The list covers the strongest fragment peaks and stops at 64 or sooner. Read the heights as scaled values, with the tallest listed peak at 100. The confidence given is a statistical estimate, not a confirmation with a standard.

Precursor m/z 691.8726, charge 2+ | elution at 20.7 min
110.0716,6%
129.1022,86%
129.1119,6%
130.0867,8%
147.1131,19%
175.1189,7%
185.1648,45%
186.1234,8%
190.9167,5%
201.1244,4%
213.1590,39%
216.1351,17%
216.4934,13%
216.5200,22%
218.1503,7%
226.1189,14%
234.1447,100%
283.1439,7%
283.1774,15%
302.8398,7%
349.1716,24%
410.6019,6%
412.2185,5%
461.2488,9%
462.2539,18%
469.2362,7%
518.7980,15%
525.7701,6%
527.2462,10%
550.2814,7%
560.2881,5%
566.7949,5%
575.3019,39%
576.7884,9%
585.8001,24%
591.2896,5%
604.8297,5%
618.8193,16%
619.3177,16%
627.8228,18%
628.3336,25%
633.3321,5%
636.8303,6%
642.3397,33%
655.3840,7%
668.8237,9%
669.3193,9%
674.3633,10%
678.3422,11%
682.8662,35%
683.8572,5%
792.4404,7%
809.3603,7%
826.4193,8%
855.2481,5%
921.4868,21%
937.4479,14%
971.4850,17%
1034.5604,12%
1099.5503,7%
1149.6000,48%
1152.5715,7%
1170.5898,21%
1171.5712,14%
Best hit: VLAQSRHELDSK
ID confidence: 99%
Modified residues: none | Calculated monoisotopic mass: 1381.7314 Da | Matched intensity: 70% | Bonds covered: 10 of 11 | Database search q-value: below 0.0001 | Taxon: Mus musculus | Neutral mass: 1381.731 Da | Order taken from the database: S5-R6
Fragment annotation:
y1	147.1131
y2	234.1447
y3	349.1716
y4	462.2539
y5	591.2896
y8	971.4850
y9	1099.5503
y9++	550.2814
y10	1170.5898
y10++	585.8001
y11++	642.3397
b2	213.1590
b6	655.3840
b7	792.4404
b8	921.4868
b8++	461.2488
b9	1034.5604
b10	1149.6000
b10++	575.3019
b11++	618.8193
y1-H2O	129.1022
y1-NH3	130.0867
y2-H2O	216.1351
y10-H2O	1152.5715
y10-H2O++	576.7884
y11-H2O++	633.3321
b10-NH3++	566.7949
a2	185.1648
prec-H2O++	682.8662
imm H	110.0716
imm R	129.1119
b11++ isotope	619.3177

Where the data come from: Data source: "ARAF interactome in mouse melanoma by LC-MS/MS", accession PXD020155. The sample analysed here came from Mus musculus. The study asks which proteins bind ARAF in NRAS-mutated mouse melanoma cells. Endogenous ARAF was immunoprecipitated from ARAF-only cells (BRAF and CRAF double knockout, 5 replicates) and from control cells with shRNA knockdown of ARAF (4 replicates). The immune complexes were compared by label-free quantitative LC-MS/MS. Enzymatic digestion was performed using trypsin. The instrument in this experiment was Q Exactive HF-X; ions were fragmented by HCD.